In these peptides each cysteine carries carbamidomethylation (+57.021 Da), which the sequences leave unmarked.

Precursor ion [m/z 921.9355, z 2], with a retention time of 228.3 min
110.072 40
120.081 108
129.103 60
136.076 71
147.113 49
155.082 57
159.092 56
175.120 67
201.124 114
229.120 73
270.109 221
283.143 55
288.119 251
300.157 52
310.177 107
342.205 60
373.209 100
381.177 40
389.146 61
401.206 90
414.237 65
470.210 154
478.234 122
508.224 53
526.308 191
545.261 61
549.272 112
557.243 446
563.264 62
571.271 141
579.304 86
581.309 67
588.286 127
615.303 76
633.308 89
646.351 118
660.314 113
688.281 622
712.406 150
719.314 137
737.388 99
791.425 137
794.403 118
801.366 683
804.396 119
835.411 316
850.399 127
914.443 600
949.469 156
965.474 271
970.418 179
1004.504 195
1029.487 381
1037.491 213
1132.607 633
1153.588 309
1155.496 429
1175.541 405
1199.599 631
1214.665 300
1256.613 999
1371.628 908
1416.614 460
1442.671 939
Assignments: 147.11 y1, 310.18 y2, 470.21 y3, 557.24 y4, 688.28 y5, 801.37 y6, 914.44 y7, 1029.49 y8, 1199.60 y10, 1256.61 y11, 1371.63 y12, 1442.67 y13, 288.12 b3, 401.21 b4, 129.10 y1-H2O, 563.26 y9-NH3 2+, 155.08 b2-H2O, 270.11 b3-H2O, 373.21 a4, 201.12 int. DI-CO, 229.12 int. DI, 300.16 int. DIA, 342.21 int. LDL, 136.08 imm(Y)
Proposed peptide: ATDIADGGLDLLMSCYK, 99%
PTMs: only the fixed ones; Formula: C78H127N19O28S2; Error: +1.4 ppm; Explained intensity: 54%; Cleavages seen: 13 of 16; From protein: 5'-3' exonuclease, putative (BN1205_102920, B6KFS2); Organism: Toxoplasma gondii; Precursor neutral mass: 1841.856 Da

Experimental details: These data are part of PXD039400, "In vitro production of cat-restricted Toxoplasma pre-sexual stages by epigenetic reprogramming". The study covers Homo sapiens and Toxoplasma gondii RH. The digest was prepared with trypsin. The mass spectrometer used for acquisition was Q Exactive HF.